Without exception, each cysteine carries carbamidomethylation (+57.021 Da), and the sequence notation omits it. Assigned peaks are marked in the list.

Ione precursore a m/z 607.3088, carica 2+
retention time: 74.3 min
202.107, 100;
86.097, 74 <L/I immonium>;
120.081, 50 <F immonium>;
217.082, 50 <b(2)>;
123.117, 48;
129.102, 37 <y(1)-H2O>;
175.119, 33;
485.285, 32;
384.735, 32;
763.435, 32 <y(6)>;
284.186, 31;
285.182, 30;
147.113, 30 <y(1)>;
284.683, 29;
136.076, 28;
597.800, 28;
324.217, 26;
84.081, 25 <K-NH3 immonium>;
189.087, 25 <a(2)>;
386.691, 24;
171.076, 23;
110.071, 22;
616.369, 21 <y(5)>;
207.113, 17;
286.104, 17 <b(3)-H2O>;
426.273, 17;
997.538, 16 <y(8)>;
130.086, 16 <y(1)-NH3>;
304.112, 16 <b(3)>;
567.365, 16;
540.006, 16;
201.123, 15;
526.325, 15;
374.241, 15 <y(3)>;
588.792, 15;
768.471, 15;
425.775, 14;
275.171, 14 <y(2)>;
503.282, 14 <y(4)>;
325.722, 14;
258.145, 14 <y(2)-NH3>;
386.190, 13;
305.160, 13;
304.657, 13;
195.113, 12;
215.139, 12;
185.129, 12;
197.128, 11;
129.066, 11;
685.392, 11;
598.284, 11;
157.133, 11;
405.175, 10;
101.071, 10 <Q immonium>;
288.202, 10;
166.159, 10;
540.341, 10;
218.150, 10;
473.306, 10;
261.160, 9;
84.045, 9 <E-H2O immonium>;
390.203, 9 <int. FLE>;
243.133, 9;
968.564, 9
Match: TDSFFLEVQK
Confidence: 99%
Modifications: none | Chemical formula: C56H84N12O18 | Precursor mass error: +0.3 ppm | Neutral mass: 1212.603 Da | Order not fixed by the main ion series: T1-D2

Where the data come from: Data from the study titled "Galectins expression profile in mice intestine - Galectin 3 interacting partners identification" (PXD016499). Sample source (organism): Mus musculus. Conditions of this sample: strain: C57BL/6; material: jejunum enterocytes. Proteolysis: trypsin. Fragmentation: HCD.